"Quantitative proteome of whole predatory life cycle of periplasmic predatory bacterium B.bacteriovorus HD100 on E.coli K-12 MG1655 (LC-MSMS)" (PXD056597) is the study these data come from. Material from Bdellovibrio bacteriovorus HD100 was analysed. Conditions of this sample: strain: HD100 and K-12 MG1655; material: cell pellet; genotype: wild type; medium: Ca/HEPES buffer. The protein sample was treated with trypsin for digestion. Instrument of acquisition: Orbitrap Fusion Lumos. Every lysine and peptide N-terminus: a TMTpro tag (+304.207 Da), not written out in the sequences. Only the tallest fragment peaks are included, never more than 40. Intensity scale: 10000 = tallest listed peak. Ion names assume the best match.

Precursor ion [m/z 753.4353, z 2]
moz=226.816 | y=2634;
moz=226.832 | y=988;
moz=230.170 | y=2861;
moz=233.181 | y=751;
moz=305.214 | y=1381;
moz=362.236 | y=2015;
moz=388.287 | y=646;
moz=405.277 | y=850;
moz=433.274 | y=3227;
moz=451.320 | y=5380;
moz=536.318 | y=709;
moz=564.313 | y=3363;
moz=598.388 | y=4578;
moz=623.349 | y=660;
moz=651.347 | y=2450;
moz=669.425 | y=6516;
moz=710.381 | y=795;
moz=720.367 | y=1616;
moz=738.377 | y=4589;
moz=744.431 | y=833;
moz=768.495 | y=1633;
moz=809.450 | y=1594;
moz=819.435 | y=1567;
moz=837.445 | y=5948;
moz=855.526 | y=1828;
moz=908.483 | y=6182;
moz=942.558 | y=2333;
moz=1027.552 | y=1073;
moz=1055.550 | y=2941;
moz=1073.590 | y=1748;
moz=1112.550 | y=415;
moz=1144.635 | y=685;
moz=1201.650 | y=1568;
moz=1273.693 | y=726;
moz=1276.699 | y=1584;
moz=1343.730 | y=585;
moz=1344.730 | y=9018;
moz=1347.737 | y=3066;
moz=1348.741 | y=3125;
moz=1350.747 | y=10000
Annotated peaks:
* 305.214 = intact tag
* 362.236 = b1
* 405.277 = a2
* 433.274 = b2
* 451.320 = y1
* 536.318 = a3
* 564.313 = b3
* 598.388 = y2
* 623.349 = a4
* 651.347 = b4
* 669.425 = y3
* 710.381 = a5
* 720.367 = b5-H2O
* 738.377 = b5
* 744.431 = precursor-H2O++
* 768.495 = y4
* 809.450 = a6
* 819.435 = b6-H2O
* 837.445 = b6
* 855.526 = y5
* 908.483 = b7
* 942.558 = y6
* 1027.552 = a8
* 1055.550 = b8
* 1073.590 = y7
* 1144.635 = y8
Putative peptide: GAMSSVAFK
Confidence: 99%
Modifications: only the fixed ones | Formula: C55[13C]14H114N12[15N]4O18S | Error: -0.6 ppm | Cleavages seen: 8 of 8 | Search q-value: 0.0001